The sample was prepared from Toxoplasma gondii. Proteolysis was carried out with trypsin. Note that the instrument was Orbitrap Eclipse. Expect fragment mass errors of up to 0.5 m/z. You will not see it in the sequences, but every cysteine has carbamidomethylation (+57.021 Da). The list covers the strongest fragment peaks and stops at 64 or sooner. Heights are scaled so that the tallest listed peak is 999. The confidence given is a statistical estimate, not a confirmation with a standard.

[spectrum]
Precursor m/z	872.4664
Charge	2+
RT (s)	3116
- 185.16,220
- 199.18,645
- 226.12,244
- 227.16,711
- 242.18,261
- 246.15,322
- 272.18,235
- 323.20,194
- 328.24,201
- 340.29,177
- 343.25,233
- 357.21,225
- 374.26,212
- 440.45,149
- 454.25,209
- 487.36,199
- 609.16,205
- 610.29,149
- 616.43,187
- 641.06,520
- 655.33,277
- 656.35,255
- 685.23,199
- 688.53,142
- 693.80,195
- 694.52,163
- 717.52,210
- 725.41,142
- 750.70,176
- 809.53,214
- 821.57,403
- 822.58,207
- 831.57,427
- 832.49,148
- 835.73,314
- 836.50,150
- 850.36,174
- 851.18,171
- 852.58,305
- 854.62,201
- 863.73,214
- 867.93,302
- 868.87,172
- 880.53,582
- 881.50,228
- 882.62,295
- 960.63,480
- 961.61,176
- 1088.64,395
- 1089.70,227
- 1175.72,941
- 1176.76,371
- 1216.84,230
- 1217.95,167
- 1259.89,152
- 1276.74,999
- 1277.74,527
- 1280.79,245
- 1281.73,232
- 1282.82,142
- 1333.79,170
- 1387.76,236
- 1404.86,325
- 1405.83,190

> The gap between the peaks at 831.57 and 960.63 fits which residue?
Gap 129.06: glutamate (E), residue mass 129.04.

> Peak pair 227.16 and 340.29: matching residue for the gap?
Gap of 113.13 observed, consistent with residue mass 113.08 for leucine or isoleucine (L/I).

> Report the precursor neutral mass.
1742.918 Da; that is (m/z − 1.00728) times 2.

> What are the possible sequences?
{"LLLQTSQENTELQAR": 0.99}

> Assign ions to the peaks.
199.18 [a2]; 227.16 [b2]; 246.15 [y2]; 340.29 [b3]; 357.21 [y3-NH3]; 374.26 [y3]; 440.45 [a4]; 487.36 [y4]; 616.43 [y5]; 717.52 [y6]; 831.57 [y7]; 832.49 [y7 isotope]; 863.73 [p-H2O 2+]; 960.63 [y8]; 961.61 [y8 isotope]; 1088.64 [y9]; 1089.70 [y9 isotope]; 1175.72 [y10]; 1176.76 [y10 isotope]; 1276.74 [y11]; 1277.74 [y11 isotope]; 1387.76 [y12-NH3]; 1404.86 [y12]; 1405.83 [y12 isotope]

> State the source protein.
Uncharacterized protein (TGME49_223750, S8EU13), residues 110 to 124.